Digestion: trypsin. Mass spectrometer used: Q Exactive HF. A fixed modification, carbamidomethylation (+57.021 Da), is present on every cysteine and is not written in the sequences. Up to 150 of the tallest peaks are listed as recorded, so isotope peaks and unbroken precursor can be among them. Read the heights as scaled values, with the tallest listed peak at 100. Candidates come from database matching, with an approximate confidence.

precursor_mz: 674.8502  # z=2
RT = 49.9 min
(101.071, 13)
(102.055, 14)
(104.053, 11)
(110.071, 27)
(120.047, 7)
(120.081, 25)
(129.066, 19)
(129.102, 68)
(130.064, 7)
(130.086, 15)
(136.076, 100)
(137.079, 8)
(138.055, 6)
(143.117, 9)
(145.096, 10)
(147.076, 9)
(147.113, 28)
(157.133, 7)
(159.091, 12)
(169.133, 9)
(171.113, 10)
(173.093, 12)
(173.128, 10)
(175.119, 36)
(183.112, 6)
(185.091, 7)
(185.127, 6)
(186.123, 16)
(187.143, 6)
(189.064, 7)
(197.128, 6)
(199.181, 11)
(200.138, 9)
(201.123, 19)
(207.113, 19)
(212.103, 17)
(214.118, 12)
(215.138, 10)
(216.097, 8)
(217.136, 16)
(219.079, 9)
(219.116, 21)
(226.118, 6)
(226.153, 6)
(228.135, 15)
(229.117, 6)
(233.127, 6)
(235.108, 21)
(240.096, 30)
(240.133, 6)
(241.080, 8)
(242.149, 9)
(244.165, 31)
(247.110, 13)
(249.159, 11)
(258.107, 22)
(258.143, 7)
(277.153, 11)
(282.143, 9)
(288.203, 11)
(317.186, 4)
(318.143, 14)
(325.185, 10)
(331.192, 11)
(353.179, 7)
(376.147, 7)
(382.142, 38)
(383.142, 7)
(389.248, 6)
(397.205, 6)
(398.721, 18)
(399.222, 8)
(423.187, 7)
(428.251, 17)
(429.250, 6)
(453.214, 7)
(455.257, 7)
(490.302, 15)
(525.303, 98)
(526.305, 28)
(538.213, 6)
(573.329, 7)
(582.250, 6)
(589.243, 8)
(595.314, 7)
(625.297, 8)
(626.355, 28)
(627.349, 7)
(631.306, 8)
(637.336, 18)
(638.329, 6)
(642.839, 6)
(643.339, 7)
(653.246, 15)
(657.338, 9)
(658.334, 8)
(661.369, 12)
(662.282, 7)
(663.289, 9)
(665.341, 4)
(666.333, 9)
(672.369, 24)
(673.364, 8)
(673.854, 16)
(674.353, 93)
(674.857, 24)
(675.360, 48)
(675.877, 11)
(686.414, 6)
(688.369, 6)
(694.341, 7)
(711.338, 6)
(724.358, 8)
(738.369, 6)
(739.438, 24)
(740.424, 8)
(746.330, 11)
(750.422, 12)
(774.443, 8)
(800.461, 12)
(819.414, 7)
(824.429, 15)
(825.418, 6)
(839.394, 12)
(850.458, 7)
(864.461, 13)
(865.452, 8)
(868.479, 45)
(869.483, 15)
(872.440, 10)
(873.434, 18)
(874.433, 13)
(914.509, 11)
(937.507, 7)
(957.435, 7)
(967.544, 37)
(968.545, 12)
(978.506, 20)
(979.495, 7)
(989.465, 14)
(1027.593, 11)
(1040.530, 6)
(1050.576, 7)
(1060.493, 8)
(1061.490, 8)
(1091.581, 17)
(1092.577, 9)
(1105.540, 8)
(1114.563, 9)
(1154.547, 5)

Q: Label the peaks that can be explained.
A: 147.113: y1 +K; 244.165: y2 +P; 331.192: y3 +S; 428.251: y4 +P; 525.303: y5 +P; 626.355: y6 +T; 739.438: y7 +L; 868.479: y8 +E; 967.544: y9 +V; 1114.563: y10 +M[Oxidation]; 235.108: b2 +YA; 382.142: b3 +M[Oxidation]; 1105.540: b10; 129.102: y1-H2O; 130.086: y1-NH3; 226.153: y2-H2O; 850.458: y8-H2O; 1050.576: y10-CH4SO; 318.143: b3-CH4SO; 207.113: a2; 666.333: prec-NH3++; 282.143: int. PPS; 102.055: imm E; 104.053: imm M; 136.076: imm Y; 137.079: imm Y 13C; 383.142: b3 13C; 526.305: y5 13C; 869.483: y8 13C; 968.545: y9 13C

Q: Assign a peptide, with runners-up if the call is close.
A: YAM[Oxidation]VELTPPSPK
Chance of being right: 90%